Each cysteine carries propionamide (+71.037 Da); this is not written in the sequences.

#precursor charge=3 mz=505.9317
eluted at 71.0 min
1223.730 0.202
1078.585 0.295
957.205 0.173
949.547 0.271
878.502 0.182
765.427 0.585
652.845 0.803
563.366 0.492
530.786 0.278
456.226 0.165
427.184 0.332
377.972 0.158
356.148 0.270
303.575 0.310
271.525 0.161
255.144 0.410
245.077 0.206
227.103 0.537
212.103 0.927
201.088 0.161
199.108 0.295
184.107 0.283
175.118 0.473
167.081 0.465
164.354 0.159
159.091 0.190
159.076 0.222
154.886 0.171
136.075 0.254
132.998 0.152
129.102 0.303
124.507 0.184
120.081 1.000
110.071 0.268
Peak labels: y1 +R = 175.12 | y4 +FLK = 563.37 | y6 +SD = 765.43 | y7 +L = 878.50 | y8 +A = 949.55 | y9 +E = 1078.59 | y11^2 +PE = 652.85 | b2 +PN = 212.10 | y9-H2O^2 = 530.79 | a2 = 184.11 | internal PE-CO = 199.11 | internal EA = 201.09 | internal PE = 227.10 | internal PEEA = 427.18 | Imm-F = 120.08
First choice: PNPEEALSDFLKR (confident)
PTMs: none
Formula: C67H106N18O22
Calculated mass: 1514.7729 Da
Intensity explained: 61%
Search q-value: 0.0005
Protein: Dehydrogenase/reductase SDR family member 6 (BDH2, Q3T046)
Measured neutral mass: 1514.773 Da
Order not fixed by the main ion series: P1-N2, P3-E4, S8-D9, F10-K12

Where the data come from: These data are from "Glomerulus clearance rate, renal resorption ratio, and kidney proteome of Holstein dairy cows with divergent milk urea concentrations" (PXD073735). The sample is from Bos taurus. Sample conditions: strain: German Holstein; material: kidney cortex and medulla; medium: total mixed ration, 15% crude protein. Digestion: trypsin. Instrument for these spectra: Q Exactive HF.